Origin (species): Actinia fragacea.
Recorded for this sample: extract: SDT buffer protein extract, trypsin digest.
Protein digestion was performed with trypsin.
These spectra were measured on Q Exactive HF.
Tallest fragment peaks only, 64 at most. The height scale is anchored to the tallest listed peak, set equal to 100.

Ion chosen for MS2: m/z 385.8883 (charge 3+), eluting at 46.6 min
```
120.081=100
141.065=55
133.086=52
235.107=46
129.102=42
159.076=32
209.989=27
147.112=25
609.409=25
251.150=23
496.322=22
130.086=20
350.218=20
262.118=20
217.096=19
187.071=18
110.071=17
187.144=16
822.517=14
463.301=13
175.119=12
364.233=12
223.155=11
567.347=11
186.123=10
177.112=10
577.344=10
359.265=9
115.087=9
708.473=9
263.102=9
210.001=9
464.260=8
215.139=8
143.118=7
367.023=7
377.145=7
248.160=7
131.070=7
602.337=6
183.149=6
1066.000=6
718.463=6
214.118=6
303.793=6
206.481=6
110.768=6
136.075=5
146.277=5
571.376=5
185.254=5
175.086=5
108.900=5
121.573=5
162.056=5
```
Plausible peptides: {"ADFNVLHIVK": "firm"}
Formula: C54H86N14O14
Mass error: -1.5 ppm
Explained intensity: 45%
Bonds covered: 7 of 9
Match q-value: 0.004
Observed mass: 1154.643 Da
Residues the ladder does not order: A1-D2, I8-V9
Annotation:
  110.071 Imm-H
  120.081 Imm-F
  129.102 y1-H2O
  130.086 y1-NH3
  147.112 y1
  159.076 a2
  187.071 b2
  350.218 int(VLH)
  359.265 y3
  364.233 int(LHI)
  377.145 int(DFN)
  463.301 int(VLHI)
  464.260 int(NVLH)
  496.322 y4
  609.409 y5
  708.473 y6
  822.517 y7